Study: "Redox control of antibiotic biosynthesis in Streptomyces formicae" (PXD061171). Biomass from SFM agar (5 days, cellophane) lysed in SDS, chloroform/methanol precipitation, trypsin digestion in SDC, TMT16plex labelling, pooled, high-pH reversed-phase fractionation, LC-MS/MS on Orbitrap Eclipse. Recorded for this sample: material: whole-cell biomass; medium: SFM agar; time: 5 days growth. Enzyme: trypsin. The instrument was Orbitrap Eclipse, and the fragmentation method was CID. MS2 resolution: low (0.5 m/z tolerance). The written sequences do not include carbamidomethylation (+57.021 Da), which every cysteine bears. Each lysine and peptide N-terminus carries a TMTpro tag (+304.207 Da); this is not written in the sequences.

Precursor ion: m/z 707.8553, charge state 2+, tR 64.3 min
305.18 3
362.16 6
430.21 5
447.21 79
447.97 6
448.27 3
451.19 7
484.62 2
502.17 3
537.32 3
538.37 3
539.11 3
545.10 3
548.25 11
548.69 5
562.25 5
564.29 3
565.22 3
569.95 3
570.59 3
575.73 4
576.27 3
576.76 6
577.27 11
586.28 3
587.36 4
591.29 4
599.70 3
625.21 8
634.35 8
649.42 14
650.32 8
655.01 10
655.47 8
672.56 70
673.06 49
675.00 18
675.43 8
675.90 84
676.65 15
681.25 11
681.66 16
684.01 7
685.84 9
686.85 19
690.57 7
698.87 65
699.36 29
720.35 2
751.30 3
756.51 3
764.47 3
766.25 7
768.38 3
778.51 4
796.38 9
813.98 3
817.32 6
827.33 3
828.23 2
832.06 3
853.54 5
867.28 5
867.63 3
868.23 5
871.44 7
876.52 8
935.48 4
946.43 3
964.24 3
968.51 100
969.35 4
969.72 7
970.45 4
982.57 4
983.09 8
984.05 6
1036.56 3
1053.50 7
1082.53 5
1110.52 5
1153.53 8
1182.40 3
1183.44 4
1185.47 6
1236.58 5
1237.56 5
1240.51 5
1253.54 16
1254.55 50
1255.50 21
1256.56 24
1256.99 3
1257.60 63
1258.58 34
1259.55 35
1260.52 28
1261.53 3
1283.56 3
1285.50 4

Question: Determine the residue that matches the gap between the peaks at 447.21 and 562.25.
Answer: For a gap of 115.04, the match is aspartate (D), with residue mass 115.03.

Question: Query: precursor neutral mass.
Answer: M = (m/z − 1.00728) × 2 = 1413.696 Da.

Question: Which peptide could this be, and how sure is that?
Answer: {"GWTFGDNASR": "99%"}

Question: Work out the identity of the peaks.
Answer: 362.16 b1 | 430.21 y4-NH3 | 447.21 y4 | 548.25 b2 | 562.25 y5 | 649.42 b3 | 650.32 b3 iso1 | 698.87 p-H2O^2+ | 766.25 y7 | 768.38 a4 | 796.38 b4 | 853.54 b5 | 968.51 b6 | 969.35 b6 iso1 | 1053.50 y9 | 1082.53 b7 | 1153.53 b8 | 1240.51 b9

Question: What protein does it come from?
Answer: chitinase (KY5_1006, A0A291Q3I1), residues 338 to 347.

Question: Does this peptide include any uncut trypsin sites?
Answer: Zero.

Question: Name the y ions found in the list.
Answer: y4, y5, y7 and y9.

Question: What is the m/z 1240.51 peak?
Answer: The ion b9 gives the peak at m/z 1240.51; it corresponds to the first 9 residues (GWTFGDNAS), charge 1+.